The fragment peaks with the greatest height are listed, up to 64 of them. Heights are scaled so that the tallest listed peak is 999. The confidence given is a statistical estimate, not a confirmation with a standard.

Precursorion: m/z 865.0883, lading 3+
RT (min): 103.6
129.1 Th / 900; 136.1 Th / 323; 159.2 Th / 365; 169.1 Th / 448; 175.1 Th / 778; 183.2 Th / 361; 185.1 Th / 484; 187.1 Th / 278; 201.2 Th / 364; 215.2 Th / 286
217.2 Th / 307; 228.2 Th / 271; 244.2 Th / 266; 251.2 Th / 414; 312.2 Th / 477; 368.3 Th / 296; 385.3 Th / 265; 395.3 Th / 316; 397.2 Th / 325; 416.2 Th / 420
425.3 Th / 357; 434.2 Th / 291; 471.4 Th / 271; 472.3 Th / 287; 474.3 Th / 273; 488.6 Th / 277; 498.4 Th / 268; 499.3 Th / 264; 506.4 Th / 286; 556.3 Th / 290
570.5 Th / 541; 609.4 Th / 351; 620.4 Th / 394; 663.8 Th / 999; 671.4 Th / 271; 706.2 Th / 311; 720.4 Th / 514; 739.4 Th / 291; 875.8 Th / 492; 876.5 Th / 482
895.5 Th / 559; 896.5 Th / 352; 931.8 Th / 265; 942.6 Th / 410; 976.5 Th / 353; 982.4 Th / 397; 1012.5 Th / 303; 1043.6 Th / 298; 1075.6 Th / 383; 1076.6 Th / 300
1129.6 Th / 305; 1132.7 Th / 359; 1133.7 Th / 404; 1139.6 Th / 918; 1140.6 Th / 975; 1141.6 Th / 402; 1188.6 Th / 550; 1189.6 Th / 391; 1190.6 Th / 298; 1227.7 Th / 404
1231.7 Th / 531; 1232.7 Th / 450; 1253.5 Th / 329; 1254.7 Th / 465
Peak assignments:
  1139.6 y9
  175.1 y1
  895.5 y7
  570.5 y9(2+)
  942.6 b9 or y16(2+)
  1227.7 b12
  620.4 y5
  159.2 immonium W
  896.5 y7 13C
  609.4 b6
  1253.5 y10
  434.2 y4
  472.3 b5
  215.2 b2
  506.4 b10-H2O(2+)
Possible peptides:
  VDSLGHTMTSVVINPFFQWGSDR (prob. 0.99)
Mods: none; Chemical formula: C116H173N31O35S; Precursor mass error: -0.0 ppm; Bonds covered: 10 of 22; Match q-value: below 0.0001; Protein's organism: Mycolicibacterium smegmatis; Observed mass: 2592.243 Da; Order not fixed by the main ion series: V1-D2, S3-G5, T7-V12, P15-F16, F17-Q18, G20-D22

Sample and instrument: The sample was prepared from Mycolicibacterium smegmatis. Proteolysis was carried out with trypsin. The mass spectrometer used for acquisition was Orbitrap Fusion. The fragment scans are low resolution (about ±0.5 m/z).